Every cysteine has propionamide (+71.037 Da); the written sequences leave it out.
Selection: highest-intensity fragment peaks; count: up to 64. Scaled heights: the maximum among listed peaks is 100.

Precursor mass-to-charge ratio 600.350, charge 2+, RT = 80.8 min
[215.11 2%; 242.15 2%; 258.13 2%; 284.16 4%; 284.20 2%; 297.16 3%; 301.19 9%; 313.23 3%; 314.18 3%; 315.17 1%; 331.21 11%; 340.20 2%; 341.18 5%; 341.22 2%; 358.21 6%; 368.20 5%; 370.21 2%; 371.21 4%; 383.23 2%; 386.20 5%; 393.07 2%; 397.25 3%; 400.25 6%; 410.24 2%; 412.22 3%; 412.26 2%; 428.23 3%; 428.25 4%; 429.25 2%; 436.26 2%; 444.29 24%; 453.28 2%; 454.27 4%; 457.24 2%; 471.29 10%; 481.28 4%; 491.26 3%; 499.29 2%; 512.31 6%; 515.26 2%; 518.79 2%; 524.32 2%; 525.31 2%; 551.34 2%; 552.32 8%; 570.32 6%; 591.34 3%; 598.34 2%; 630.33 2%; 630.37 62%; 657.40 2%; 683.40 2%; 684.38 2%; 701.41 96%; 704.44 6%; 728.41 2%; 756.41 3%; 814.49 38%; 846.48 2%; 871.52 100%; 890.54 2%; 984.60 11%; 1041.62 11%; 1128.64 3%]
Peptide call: ASGLGLAWIVGR - very strong, 99%
Mods: none; Theoretical neutral mass: 1198.6822 Da; Bond coverage: 9 of 11; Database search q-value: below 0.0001; Taxon: Homo sapiens; Cleavage: one end was not made by the enzyme
Fragment matches: y3+ = 331.21, y4+ = 444.29, y5+ = 630.37, y6+ = 701.41, y7+ = 814.49, y8+ = 871.52, y8++ = 436.26, y9+ = 984.60, y10+ = 1041.62, y11+ = 1128.64, b5+ = 386.20, b6+ = 499.29, b7+ = 570.32, b8+ = 756.41, y2-NH3+ = 215.11, y3-NH3+ = 314.18, y6-NH3+ = 684.38, b5-H2O+ = 368.20, b6-H2O+ = 481.28, b7-H2O+ = 552.32, a5+ = 358.21, a6+ = 471.29, a8+ = 728.41, precursor-H2O++ = 591.34, internal GLA = 242.15, internal GLGL = 341.22, internal LAW = 371.21, internal GLAW = 428.23

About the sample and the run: organism=Homo sapiens. Sample conditions: material: cerebral cortex; clinical group: chronic traumatic encephalopathy; extract: sarkosyl-insoluble fraction. Cleavage enzyme: trypsin. The instrument in this experiment was timsTOF Pro.